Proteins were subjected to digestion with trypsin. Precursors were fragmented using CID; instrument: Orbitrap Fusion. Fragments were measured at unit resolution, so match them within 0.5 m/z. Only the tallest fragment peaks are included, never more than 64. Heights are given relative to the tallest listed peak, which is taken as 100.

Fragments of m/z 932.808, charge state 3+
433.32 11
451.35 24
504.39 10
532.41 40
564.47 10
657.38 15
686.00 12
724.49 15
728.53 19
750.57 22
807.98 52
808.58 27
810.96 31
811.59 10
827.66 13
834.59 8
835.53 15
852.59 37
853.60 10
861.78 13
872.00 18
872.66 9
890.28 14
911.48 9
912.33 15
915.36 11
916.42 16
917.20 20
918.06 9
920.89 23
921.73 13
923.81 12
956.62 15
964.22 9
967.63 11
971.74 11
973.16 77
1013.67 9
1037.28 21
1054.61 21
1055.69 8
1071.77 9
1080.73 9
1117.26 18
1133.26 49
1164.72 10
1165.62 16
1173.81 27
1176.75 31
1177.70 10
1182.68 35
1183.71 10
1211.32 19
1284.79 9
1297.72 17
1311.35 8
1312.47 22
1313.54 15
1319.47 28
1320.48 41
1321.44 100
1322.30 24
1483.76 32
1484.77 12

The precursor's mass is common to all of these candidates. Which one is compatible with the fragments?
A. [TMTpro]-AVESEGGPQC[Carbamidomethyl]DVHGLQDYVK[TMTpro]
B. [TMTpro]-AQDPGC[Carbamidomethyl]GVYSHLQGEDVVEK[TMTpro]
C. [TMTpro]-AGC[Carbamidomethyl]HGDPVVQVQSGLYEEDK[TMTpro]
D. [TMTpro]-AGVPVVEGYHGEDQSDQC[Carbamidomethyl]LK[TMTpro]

Result: D, [TMTpro]-AGVPVVEGYHGEDQSDQC[Carbamidomethyl]LK[TMTpro].

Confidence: 0.99
Fragment annotation: 433.32 b2 | 451.35 y1 | 504.39 a3 | 532.41 b3 | 564.47 y2 | 657.38 b10^2 or y14^3 | 686.00 b11^2 | 724.49 y3 | 728.53 b5 | 750.57 b12^2 | 807.98 b13^2 | 810.96 y11^2 | 827.66 b6 | 834.59 y4-18 | 835.53 y4-17 | 852.59 y4 | 853.60 y4 M+1 | 872.00 b14^2 | 915.36 b15^2 | 920.89 y13^2 | 956.62 b7 | 964.22 b16-18^2 | 967.63 y5 | 973.16 b16^2 | 1013.67 b8 | 1037.28 b17^2 | 1054.61 y6 | 1055.69 y6 M+1 | 1117.26 b18^2 | 1133.26 y17^2 | 1164.72 b19-18^2 or y7-18 | 1165.62 y7-17 | 1173.81 b19^2 or y18-18^2 | 1176.75 b9 | 1177.70 b9 M+1 | 1182.68 y7 | 1183.71 y7 M+1 | 1211.32 y19^2 | 1297.72 y8 | 1483.76 y10 | 1484.77 y10 M+1